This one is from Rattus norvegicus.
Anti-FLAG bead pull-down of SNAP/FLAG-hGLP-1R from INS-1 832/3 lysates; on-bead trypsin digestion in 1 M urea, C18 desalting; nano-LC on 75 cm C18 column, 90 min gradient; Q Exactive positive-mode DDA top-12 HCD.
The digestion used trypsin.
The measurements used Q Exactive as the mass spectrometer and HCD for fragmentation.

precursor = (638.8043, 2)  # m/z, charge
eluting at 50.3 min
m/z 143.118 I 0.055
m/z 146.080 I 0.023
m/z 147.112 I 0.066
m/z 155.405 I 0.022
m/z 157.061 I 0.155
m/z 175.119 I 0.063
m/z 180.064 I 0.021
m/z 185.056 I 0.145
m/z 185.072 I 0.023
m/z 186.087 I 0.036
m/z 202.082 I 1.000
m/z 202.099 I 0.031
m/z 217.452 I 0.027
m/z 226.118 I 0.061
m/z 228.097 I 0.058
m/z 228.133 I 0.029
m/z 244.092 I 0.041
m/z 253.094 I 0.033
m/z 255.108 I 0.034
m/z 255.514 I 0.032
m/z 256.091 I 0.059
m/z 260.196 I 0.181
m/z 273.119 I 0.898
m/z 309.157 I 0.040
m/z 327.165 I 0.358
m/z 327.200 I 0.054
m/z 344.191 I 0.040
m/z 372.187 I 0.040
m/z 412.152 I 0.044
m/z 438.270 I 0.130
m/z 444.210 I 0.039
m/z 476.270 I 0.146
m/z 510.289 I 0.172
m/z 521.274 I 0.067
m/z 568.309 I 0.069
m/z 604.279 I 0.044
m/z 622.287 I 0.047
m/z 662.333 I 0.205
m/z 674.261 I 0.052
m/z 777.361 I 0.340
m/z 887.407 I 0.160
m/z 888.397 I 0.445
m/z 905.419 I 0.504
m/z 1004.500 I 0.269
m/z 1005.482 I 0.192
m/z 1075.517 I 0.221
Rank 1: SNAVQDADSELK
ID confidence: almost certain
Mass error: -0.2 ppm; Intensity explained: 68%; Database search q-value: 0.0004; Protein match: Zinc finger MYM-type containing 4 (Zmym4, A0A8I5YBQ0); Residues: 1123-1134; Organism: Rattus norvegicus; Observed mass: 1275.594 Da
Annotated peaks:
202.082: b2+
273.119: b3+
905.419: y8+
888.397: y8-NH3+
777.361: y7+
1075.517: y10+
662.333: y6+
260.196: y2+
887.407: y8-H2O+
476.270: y4+
185.056: b2-NH3+
147.112: y1+
256.091: b3-NH3+
244.092: internal QD
344.191: a4+
372.187: b4+
444.210: y8-H2O++
186.087: internal NA
255.108: b3-H2O+
228.133: internal VQ